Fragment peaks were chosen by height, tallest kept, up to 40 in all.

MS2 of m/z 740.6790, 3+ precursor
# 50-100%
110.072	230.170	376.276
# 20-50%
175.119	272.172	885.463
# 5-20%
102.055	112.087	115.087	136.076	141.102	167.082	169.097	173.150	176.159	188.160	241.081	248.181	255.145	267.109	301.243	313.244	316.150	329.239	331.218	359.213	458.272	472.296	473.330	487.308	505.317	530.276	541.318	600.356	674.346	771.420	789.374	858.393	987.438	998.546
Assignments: y1 +R 175.119, y2 +P 272.172, y4 +SV 458.272, y6 +SE 674.346, y7 +D 789.374, b1 +[TMT6plex]-E 359.213, b2 +I 472.296, b3 +Q 600.356, b5 +NG 771.420, b6 +N 885.463, b7 +L 998.546, y2-NH3 255.145, y8-H3PO4 858.393, y9-H3PO4 987.438, a1 331.218, HE internal 267.109, ESV internal 316.150, imm. E 102.055, imm. H 110.072, imm. R-NH3 112.087, cleaved tag 230.170
Peptide call: [TMT6plex]-EIQNGNLHES[Phospho]DSESVPR
Confidence in the match: 99%
Runners-up: -
Chemical formula: C85[13C]4H144N26[15N]O37P; Calculated mass: 2219.0059 Da; Mass error: +4.2 ppm; Explained intensity: 66%; Protein: Kinectin (KTN1, Q86UP2); Protein positions: 66-82; Order not shown by the fragments: N4-G5, H8-S10, S12-E13, S14-V15

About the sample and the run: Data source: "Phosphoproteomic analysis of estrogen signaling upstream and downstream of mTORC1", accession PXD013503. The sample derives from Homo sapiens. Measured on Q Exactive.